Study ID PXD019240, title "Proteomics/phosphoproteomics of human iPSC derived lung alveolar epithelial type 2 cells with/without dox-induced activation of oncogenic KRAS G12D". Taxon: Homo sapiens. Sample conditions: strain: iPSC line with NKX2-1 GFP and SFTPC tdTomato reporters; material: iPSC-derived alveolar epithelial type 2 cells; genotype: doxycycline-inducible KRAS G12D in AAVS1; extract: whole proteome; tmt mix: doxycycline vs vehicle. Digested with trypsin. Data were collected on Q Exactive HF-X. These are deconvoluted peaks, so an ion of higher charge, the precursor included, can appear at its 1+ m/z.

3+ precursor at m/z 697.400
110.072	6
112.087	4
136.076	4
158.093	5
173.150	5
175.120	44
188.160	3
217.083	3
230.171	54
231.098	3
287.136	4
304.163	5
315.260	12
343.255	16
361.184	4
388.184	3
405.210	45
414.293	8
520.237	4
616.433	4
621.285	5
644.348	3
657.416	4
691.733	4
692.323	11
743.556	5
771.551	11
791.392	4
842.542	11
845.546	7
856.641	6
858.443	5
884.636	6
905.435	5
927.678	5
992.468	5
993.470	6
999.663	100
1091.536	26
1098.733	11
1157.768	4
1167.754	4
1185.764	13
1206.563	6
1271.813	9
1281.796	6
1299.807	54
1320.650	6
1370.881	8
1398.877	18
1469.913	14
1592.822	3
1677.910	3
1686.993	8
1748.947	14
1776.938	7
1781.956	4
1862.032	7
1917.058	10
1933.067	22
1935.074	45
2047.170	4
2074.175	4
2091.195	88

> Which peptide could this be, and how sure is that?
(tmt)-IAK(tmt)LDVSNVATDTER - 99%

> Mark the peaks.
* 999.663 = b5
* 230.171 = whole tag
* 1299.807 = b8
* 405.210 = y3
* 175.120 = y1
* 1091.536 = y10
* 1398.877 = b9
* 343.255 = b1
* 1469.913 = b10
* 1185.764 = b7
* 315.260 = a1
* 692.323 = y6
* 1098.733 = b6
* 771.551 = b3
* 1271.813 = a8
* 1370.881 = a9
* 414.293 = b2
* 1281.796 = b8-18
* 993.470 = y9 isotope
* 1206.563 = y11
* 884.636 = b4
* 856.641 = a4
* 992.468 = y9
* 743.556 = a3
* 158.093 = y1-17
* 304.163 = y2
* 905.435 = y8
* 621.285 = y5
* 112.087 = imm(R-17)
* 657.416 = int AK(tmt)LD
* 691.733 = precursor-17^3+
* 791.392 = y7
* 520.237 = y4
* 287.136 = y2-17
* 1167.754 = b7-18
* 1157.768 = a7
* 231.098 = int TE
* 217.083 = int TD
* 388.184 = y3-17

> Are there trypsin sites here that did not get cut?
Yes, 1: after K3.

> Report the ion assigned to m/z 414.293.
m/z 414.293 represents b2, namely the first 2 residues (IA), charge 1+.

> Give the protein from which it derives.
Lipopolysaccharide-responsive and beige-like anchor protein (LRBA, P50851), residues 1241 to 1255.

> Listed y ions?
y1, y2, y3, y4, y5, y6, y7, y8, y9, y10 and y11.